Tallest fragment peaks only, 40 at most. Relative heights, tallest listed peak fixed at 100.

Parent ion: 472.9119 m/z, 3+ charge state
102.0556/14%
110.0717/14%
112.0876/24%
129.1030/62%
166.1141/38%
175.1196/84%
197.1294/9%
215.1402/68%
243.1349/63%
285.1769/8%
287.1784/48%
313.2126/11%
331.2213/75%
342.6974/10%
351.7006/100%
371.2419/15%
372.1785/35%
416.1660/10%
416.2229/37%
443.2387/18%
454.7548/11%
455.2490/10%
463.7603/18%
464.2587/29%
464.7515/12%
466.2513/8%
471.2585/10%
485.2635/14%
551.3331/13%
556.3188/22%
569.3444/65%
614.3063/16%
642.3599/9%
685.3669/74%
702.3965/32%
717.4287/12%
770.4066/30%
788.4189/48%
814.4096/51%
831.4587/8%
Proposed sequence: KAGVDM(+15.99)ETPTPVR (confidence 0.90)
Elemental formula: C59H101N17O21S | Monoisotopic mass: 1415.7079 Da | Explained intensity: 19% | Backbone bonds with an ion: 4 of 12 | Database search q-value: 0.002 | Protein's organism: Acididesulfobacillus acetoxydans | Order not fixed by the main ion series: K1-D5, M6-T8, P9-T10, P11-V12
Peak assignments: 102.0556 = imm. E, 112.0876 = imm. R-NH3, 175.1196 = y1+, 285.1769 = y5++, 371.2419 = y3+, 471.2585 = b5+, 551.3331 = y5-H2O+, 569.3444 = y5+

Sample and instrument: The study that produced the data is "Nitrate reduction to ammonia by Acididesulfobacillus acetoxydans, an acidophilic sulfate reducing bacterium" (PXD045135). Sample source (organism): Acididesulfobacillus acetoxydans. Sample details: strain: DSM 29876; material: cells; medium: anoxic basal medium with glycerol and yeast extract; time: mid-exponential phase; treatment: nitrate as electron acceptor (20 mM nitrate). The digest was prepared with trypsin. The fragmentation method was HCD, and the measurements were made on Orbitrap Exploris 480.